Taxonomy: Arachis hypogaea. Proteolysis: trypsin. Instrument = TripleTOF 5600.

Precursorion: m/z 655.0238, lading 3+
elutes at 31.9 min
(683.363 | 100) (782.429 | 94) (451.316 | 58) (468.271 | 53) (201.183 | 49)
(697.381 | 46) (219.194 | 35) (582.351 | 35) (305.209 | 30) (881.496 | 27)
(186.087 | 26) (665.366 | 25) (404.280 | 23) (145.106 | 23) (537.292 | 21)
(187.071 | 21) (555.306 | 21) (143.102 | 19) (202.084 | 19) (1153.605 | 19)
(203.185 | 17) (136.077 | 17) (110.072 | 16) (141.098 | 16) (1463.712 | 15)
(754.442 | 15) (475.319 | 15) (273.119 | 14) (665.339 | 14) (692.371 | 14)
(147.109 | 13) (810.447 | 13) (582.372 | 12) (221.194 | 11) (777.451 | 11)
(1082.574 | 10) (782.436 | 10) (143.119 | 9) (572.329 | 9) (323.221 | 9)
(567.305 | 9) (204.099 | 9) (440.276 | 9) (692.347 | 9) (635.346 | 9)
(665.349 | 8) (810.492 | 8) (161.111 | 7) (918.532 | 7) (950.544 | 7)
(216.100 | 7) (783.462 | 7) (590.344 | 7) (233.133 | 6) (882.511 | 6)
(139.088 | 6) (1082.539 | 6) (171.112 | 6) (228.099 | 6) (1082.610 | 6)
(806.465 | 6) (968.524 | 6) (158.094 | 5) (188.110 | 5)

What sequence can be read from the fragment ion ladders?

Given a precursor m/z of 655.0238 and a charge of 3+, the neutral mass equals 1962.050 Da.

y ladder from the C-terminus, baseline water + proton = 19.018:
y1 451.316: +432.298 = K(+304.21)
y2 582.351: +131.035 = M
y3 697.381: +115.030 = D
Subtract the last y ion from the whole peptide (MH+): 1265.68 = an unread stretch

Reading from the N-terminal end, the b series starts at a proton (1.007):
b1 468.271: +467.264 = Y with the terminal +304.21
b2 555.306: +87.035 = S
b3 683.363: +128.057 = Q
b4 782.436: +99.073 = V
b5 881.496: +99.060 = V
b6 968.524: +87.028 = S
b7 1082.574: +114.050 = N
b8 1153.605: +71.031 = A

Across the two ladders, b 1153.605 to the complement of y 697.381: 113.08 = L/I

The matching sequence is [+304.2054]-YSQVVSNALDMK[+304.2054], which has a calculated mass of 1962.071 Da. The ladders do not distinguish L from I.

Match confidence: secure
Annotated peaks: 136.08 imm Y, 273.12 internal-SNA, 305.21 cleaved tag, 440.28 a1, 451.32 y1, 468.27 b1, 537.29 b2-H2O, 555.31 b2, 582.35 y2, 665.35 b3-H2O, 683.36 b3, 697.38 y3, 782.44 b4, 881.50 b5, 968.52 b6, 1082.57 b7, 1153.61 b8